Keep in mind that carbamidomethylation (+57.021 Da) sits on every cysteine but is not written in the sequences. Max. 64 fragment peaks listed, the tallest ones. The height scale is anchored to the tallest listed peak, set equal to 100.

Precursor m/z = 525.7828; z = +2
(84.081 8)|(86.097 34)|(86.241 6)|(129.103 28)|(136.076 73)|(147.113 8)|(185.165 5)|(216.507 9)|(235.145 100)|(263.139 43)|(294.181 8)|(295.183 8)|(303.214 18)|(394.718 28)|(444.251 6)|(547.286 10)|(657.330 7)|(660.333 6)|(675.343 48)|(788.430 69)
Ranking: {"YVIQEDRK": 0.99}
Error: +0.5 ppm | Intensity explained: 92% | Bonds covered: 6 of 7 | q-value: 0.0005 | Neutral mass: 1049.551 Da | Residues whose order the peaks leave open: E5-D6
Identified fragments:
(84.081 8) <imm K-17>|(86.097 34) <imm L/I>|(86.241 6) <unassigned>|(129.103 28) <y1-18>|(136.076 73) <imm Y>|(147.113 8) <y1>|(185.165 5) <unassigned>|(216.507 9) <unassigned>|(235.145 100) <a2>|(263.139 43) <b2>|(294.181 8) <unassigned>|(295.183 8) <unassigned>|(303.214 18) <y2>|(394.718 28) <y6(2+)>|(444.251 6) <y7(2+)>|(547.286 10) <y4>|(657.330 7) <y5-18>|(660.333 6) <unassigned>|(675.343 48) <y5>|(788.430 69) <y6>

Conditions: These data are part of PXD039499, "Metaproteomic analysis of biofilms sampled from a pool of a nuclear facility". Recorded for this sample: organism: biofilm bacterial community (Sphingomonas, Caulobacter, Acidovorax); material: biofilm scraped from pool wall; setting: storage pool for radioactive materials in a nuclear facility. Digestion enzyme: trypsin. The peptides were measured on Q Exactive HF.